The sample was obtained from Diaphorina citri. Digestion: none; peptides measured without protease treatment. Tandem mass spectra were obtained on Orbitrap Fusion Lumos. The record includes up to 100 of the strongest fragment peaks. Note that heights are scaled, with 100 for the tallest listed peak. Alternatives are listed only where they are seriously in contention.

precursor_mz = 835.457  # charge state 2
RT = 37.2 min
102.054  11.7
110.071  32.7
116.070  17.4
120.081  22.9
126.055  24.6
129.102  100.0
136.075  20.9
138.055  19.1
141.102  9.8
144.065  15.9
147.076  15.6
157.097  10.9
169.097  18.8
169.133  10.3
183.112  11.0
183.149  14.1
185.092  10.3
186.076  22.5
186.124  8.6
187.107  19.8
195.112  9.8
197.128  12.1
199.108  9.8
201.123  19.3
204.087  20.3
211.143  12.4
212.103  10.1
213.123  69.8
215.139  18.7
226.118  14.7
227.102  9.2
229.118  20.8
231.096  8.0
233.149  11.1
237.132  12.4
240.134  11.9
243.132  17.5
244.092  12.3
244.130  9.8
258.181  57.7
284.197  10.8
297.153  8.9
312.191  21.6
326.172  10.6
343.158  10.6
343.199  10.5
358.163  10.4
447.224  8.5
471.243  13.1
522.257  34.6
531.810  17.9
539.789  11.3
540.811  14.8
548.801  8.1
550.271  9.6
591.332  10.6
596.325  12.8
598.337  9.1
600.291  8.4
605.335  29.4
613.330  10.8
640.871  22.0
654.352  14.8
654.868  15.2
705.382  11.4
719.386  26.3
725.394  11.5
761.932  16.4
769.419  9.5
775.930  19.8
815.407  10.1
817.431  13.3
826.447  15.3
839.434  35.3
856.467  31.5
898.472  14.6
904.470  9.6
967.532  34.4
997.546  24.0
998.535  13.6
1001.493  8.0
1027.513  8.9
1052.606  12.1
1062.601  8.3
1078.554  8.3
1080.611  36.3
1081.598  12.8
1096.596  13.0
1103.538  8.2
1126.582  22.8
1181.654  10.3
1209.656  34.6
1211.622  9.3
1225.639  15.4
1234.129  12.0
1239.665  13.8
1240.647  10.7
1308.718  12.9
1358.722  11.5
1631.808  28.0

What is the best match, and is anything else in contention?
[Acetyl]-AVVGERANKIEVELT
P(correct): 99%

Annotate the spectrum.
233.149: y2
1358.722: y12
213.123: b2
312.191: b3
654.352: b6
725.394: b7
839.434: b8
967.532: b9
1080.611: b10
540.811: b10^2
1209.656: b11
605.335: b11^2
1308.718: b12
654.868: b12^2
719.386: b13^2
775.930: b14^2
102.054: y1-H2O
215.139: y2-H2O
195.112: b2-H2O
1062.601: b10-H2O
531.810: b10-H2O^2
596.325: b11-H2O^2
284.197: a3
1181.654: a11
826.447: precursor-H2O^2
358.163: internal-EVE
471.243: internal-IEVE

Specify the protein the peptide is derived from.
Phosphatidylinositol 4-phosphate 5-kinase type-1 alpha-like isoform X1 (LOC103506746, A0A1S4E8G8), residues 2 to 16.